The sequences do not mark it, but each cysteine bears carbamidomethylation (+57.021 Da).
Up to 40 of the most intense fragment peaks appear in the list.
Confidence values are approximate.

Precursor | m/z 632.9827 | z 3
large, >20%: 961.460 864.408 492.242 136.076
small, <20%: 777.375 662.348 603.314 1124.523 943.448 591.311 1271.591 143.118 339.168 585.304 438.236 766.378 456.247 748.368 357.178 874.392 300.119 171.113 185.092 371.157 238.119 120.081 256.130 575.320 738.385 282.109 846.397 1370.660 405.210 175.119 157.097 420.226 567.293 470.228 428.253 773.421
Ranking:
- AVPSATVFYPSDAVSTER (0.95)
- AVPSTAVFYPSDAVSTER (0.05)
Two adjacent residues could be the other way round.
Mods: none
Monoisotopic mass: 1895.9265 Da
Intensity explained: 85%
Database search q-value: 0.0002
From protein: transketolase (LOC113499721, A0A7E5W6G7)
Protein's organism: Trichoplusia ni
Precursor neutral mass: 1895.926 Da
Interpreted peaks (top candidate): 961.46 is y9; 864.41 is y8; 492.24 is y4; 136.08 is imm Y; 777.38 is y7; 662.35 is y6; 603.31 is int. PSATVF; 1124.52 is y10; 943.45 is y9-H2O; 591.31 is y5; 1271.59 is y11; 143.12 is a2; 456.25 is int. PSATV; 357.18 is int. PSAT; 300.12 is int. PSD; 171.11 is b2; 185.09 is int. PS; 371.16 is int. PSDA; 238.12 is int. PSA-H2O; 120.08 is imm F; 256.13 is int. PSA; 282.11 is int. PSD-H2O; 846.40 is y8-H2O; 1370.66 is y12; 405.21 is y3; 175.12 is y1; 157.10 is int. PS-CO; 470.23 is int. PSDAV; 773.42 is b8

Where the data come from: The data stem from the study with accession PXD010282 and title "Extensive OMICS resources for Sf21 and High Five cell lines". Organisms in this study: Spodoptera frugiperda and Trichoplusia ni. The sample was digested using trypsin. Fragments with a clear isotope pattern were recalculated as singly charged ions.